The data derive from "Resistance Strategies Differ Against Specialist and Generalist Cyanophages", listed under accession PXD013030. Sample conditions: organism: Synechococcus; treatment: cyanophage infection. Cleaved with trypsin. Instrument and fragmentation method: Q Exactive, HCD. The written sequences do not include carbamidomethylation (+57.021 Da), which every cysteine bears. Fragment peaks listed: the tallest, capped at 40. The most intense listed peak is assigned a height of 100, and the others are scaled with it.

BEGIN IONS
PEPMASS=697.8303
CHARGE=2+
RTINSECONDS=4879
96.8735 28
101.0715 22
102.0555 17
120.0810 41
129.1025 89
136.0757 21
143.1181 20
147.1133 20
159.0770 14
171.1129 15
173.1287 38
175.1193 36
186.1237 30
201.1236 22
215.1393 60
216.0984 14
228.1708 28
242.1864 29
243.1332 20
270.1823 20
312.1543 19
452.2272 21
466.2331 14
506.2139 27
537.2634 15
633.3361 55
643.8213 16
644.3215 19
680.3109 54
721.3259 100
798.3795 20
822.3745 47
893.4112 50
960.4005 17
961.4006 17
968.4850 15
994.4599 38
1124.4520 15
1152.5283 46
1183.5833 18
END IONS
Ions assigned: y(1) 175.1193, y(4) 452.2272, y(7) 721.3259, y(8) 822.3745, y(9) 893.4112, y(10) 994.4599, y(12) 1152.5283, b(2) 243.1332, b(3)-H2O 312.1543, a(1) 102.0555, a(2) 215.1393, imm(Y) 136.0757
Best match: EISATATPGDGGYR (99%)
Chemical formula: C58H91N17O23
Theoretical neutral mass: 1393.6474 Da
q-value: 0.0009
Neutral mass: 1393.646 Da